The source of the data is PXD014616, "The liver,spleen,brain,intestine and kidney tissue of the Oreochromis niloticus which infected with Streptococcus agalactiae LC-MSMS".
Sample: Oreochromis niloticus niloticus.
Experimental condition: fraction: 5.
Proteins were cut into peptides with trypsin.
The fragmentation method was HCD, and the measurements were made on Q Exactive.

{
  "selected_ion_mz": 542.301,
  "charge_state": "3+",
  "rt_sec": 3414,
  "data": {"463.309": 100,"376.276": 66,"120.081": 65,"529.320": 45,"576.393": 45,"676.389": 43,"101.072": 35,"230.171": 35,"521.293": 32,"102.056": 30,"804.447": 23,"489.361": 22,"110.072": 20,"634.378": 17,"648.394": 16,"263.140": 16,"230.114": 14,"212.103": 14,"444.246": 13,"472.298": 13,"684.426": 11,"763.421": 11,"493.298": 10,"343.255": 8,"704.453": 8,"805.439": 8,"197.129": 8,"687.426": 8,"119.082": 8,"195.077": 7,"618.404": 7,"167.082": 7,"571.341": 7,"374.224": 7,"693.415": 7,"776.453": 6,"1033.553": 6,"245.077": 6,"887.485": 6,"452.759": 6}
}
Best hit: [+229.1629]-SGFIEEDELK[+229.1629]
Estimated confidence: 0.99
Modified residues: a TMT 6/10/11-plex tag on the N-terminus and a TMT 6/10/11-plex tag on K10
Chemical formula: C67[13C]8H119N13[15N]2O24
Calculated mass: 1623.8761 Da
Matched intensity: 37%
Backbone bonds with an ion: 7 of 9
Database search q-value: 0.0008
Fragment matches:
y1: 376.276
y2: 489.361
y3: 618.404
b2: 374.224
b3: 521.293
b4: 634.378
b5: 763.421
a3: 493.298
immonium E: 102.056
immonium F: 120.081
whole tag: 230.171